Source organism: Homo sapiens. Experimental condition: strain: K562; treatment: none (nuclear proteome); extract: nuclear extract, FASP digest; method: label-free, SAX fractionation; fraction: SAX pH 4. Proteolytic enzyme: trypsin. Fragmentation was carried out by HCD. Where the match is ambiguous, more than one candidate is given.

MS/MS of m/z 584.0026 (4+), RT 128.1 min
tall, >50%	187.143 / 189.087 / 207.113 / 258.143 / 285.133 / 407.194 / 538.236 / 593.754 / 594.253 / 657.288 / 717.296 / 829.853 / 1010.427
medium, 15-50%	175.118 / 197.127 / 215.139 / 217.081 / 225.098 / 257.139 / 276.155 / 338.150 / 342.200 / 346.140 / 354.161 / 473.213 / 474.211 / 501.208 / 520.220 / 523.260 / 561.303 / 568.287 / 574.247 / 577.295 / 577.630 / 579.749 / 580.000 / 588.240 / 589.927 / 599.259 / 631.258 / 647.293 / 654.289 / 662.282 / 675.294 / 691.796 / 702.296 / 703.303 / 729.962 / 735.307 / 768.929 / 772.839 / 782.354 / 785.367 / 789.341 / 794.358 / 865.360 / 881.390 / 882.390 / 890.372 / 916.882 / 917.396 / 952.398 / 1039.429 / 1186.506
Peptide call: DTFHSFFQHFSYNHMMEK
Estimated confidence: 0.99
Mods: none
Formula: C107H141N27O29S2
Explained intensity: 64%
Bond coverage: 15 of 17
Observed mass: 2331.981 Da
Peaks accounted for: a2 = 189.09, b2 = 217.08, int. HS = 225.10, int. FH-CO = 257.14, y2-H2O = 258.14, y2 = 276.16, int. FH = 285.13, y5(2+) = 338.15, b3-H2O = 346.14, y3 = 407.19, a4 = 473.21, b4 = 501.21, y8(2+) = 520.22, y4 = 538.24, b9(2+) = 574.25, precursor-NH3(4+) = 579.75, precursor-NH3(4+) M+1 = 580.00, b5 = 588.24, y9(2+) = 593.75, y9(2+) M+1 = 594.25, b14(3+) = 599.26, y15(3+) = 657.29, y10(2+) = 662.28, y5 = 675.29, b6-H2O = 717.30, b6 = 735.31, b12(2+) = 772.84, y6 = 789.34, b13(2+) = 829.85, b7 = 882.39, y14(2+) = 916.88, y7 = 952.40, b8 = 1010.43, y8 = 1039.43, y9 = 1186.51